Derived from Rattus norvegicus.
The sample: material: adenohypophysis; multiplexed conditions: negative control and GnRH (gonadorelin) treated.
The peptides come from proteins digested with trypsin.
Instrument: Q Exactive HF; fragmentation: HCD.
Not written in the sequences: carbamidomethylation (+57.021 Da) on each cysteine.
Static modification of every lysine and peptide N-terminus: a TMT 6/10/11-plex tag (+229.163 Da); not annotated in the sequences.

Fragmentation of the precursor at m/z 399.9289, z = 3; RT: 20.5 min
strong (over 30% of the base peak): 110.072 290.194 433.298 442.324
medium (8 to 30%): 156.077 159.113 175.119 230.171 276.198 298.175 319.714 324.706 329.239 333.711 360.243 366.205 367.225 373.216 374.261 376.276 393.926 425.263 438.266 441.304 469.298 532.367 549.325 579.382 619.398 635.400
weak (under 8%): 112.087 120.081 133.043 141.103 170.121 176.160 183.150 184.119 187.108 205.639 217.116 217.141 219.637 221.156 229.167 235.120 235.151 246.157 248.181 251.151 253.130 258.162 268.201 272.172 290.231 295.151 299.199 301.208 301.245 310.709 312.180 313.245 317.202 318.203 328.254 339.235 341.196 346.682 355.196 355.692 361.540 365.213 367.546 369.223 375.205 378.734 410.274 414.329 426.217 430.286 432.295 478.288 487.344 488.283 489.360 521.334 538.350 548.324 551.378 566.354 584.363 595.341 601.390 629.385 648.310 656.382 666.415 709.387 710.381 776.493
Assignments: 376.276 (y1) | 433.298 (y2) | 532.367 (y3) | 619.398 (y4) | 378.734 (y5 2+) | 329.239 (b1) | 442.324 (b2) | 579.382 (b3) | 290.194 (b3 2+) | 666.415 (b4) | 333.711 (b4 2+) | 601.390 (y4-H2O) | 324.706 (b4-H2O 2+) | 301.245 (a1) | 414.329 (a2) | 393.926 (prec-H2O 3+) | 159.113 (SV-CO internal) | 187.108 (SV internal) | 251.151 (IH internal) | 110.072 (immonium H) | 230.171 (tag ion)
Matches:
#1 VIHSVGK: 99%
Modifications: only the fixed ones | Elemental formula: C49[13C]8H98N12[15N]2O13 | Calculated monoisotopic mass: 1196.7647 Da | Matched intensity: 56% | Backbone bonds with an ion: 6 of 6 | Source protein: Ataxin-10 (Atxn10, Q9ER24) | Position in protein: 339-345 | Species: Rattus norvegicus | Precursor neutral mass: 1196.765 Da | Order not fixed by the main ion series: none